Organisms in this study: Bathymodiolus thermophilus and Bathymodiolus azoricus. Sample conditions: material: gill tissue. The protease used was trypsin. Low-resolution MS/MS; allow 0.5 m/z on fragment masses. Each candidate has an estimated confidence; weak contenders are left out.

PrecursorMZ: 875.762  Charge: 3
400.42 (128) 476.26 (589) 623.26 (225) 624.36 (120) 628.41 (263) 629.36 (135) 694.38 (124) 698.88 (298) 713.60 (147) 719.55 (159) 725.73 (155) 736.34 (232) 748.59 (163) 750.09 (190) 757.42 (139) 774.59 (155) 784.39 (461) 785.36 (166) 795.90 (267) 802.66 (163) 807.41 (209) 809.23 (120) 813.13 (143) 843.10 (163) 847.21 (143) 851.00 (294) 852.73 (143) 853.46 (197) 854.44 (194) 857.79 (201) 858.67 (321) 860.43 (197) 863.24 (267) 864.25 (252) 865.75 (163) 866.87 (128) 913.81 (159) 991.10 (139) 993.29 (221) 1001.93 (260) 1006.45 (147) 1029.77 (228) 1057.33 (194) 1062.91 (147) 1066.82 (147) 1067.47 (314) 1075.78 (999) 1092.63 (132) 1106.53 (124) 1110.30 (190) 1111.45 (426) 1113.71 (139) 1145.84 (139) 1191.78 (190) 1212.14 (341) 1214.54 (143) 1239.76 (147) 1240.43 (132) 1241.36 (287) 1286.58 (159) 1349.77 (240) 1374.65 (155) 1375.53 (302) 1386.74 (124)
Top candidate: DGDKLVGVDITSGEQDIM[+15.9949]LFSANGK (prob. 0.99)
Modified residues: oxidation on M18; Chemical formula: C111H181N29O42S; Calculated monoisotopic mass: 2624.2640 Da; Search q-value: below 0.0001
Marked peaks:
y5: 476.26
y6 +F: 623.26
y7 +L: 736.34
y10 +DIM[+15.9949]: 1111.45
y13++ +GEQ: 713.60
y15++ +TS: 807.41
b6: 628.41
b8 +GV: 784.39
b14: 1386.74
b19++: 1001.93
b20++ +F: 1075.78
y6 isotope: 624.36
b8 isotope: 785.36